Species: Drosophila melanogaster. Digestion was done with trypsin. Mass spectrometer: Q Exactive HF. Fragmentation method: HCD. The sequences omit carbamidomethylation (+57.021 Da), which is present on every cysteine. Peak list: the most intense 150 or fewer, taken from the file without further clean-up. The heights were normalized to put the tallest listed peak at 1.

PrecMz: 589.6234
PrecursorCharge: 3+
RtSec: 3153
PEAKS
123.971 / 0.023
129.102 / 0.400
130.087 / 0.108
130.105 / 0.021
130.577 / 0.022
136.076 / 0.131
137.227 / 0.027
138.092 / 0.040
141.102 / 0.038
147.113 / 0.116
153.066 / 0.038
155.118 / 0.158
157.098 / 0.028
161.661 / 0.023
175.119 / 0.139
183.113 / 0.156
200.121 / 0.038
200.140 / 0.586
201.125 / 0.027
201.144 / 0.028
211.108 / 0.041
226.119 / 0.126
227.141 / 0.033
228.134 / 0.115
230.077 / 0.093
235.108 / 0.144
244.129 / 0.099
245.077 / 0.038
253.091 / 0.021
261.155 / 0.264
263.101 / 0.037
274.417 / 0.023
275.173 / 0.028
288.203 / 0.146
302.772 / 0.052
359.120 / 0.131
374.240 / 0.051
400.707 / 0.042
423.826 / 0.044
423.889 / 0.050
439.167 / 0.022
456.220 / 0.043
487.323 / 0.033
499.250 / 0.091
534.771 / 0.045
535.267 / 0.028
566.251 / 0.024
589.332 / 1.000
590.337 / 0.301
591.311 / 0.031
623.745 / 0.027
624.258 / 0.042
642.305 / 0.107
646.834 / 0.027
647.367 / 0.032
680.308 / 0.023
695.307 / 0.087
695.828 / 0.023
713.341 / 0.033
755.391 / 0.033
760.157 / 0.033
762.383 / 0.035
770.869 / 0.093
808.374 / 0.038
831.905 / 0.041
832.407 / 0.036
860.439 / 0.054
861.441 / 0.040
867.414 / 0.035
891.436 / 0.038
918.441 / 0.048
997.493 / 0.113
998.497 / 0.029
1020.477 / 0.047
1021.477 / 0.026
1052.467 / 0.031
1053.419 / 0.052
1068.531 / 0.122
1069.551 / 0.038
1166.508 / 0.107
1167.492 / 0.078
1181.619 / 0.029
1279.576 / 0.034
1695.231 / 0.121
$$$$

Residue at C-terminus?
Lysine (K)

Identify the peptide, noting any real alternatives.
NLNDEIAHQ(+0.98)DELINK
Probability correct: 0.95

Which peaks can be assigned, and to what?
| m/z | ion |
|---|---|
| 129.102 | y1-H2O |
| 130.087 | y1-NH3 |
| 130.105 | y1-H2O isotope |
| 147.113 | y1 |
| 200.140 | a2 |
| 201.144 | a2 isotope |
| 211.108 | b2-NH3 |
| 228.134 | b2 |
| 244.129 | y2-NH3 |
| 261.155 | y2 |
| 359.120 | internal NDE |
| 374.240 | y3 |
| 487.323 | y4 |
| 499.250 | y8^2 |
| 534.771 | y9^2 |
| 591.311 | y10^2 |
| 646.834 | y11-H2O^2 |
| 713.341 | y12^2 |
| 860.439 | y7 |
| 861.441 | y7 isotope |
| 997.493 | y8 |
| 998.497 | y8 isotope |
| 1068.531 | y9 |
| 1181.619 | y10 |

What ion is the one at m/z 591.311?
The m/z 591.311 peak is y10^2, meaning the last 10 residues (IAHQDELINK), charge 2+.

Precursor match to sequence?
The calculated m/z is 589.6234, so the error is +0.1 ppm.